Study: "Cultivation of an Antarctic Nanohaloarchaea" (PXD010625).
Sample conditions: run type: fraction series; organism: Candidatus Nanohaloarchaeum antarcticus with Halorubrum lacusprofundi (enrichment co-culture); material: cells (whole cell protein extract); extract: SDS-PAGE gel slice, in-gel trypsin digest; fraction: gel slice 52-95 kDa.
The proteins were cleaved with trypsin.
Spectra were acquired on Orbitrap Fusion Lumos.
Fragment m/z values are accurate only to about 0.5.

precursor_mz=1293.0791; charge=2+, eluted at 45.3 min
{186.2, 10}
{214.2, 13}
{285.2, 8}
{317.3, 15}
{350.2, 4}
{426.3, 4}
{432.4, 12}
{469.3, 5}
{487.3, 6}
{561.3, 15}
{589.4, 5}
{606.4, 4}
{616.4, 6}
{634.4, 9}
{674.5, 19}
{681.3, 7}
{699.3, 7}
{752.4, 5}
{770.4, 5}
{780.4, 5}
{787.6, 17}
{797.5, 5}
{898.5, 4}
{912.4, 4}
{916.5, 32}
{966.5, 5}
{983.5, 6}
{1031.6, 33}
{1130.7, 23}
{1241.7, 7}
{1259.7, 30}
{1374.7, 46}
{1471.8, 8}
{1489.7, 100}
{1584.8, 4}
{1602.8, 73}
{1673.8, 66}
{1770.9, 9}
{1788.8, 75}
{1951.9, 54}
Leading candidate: NVASDFYDALDDEVDELLEDAAR [confident]
Modified residues: none | Formula: C110H165N27O45 | Calculated monoisotopic mass: 2584.1453 Da | Precursor mass error: -0.6 ppm | Backbone bonds with an ion: 18 of 22 | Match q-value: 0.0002
Fragment assignments: y3+ = 317.3, y4+ = 432.4, y5+ = 561.3, y6+ = 674.5, y7+ = 787.6, y8+ = 916.5, y9+ = 1031.6, y10+ = 1130.7, y11+ = 1259.7, y12+ = 1374.7, y13+ = 1489.7, y14+ = 1602.8, y15+ = 1673.8, y16+ = 1788.8, y17+ = 1951.9, b2+ = 214.2, b3+ = 285.2, b5+ = 487.3, b6+ = 634.4, b7+ = 797.5, b8+ = 912.4, b9+ = 983.5, y7-NH3+ = 770.4, y8-H2O+ = 898.5, y11-H2O+ = 1241.7, y13-H2O+ = 1471.8, y14-H2O+ = 1584.8, b5-H2O+ = 469.3, b6-H2O+ = 616.4, b7-NH3+ = 780.4, b9-NH3+ = 966.5, a2+ = 186.2, a6+ = 606.4, y16-H2O+ or a16+ = 1770.9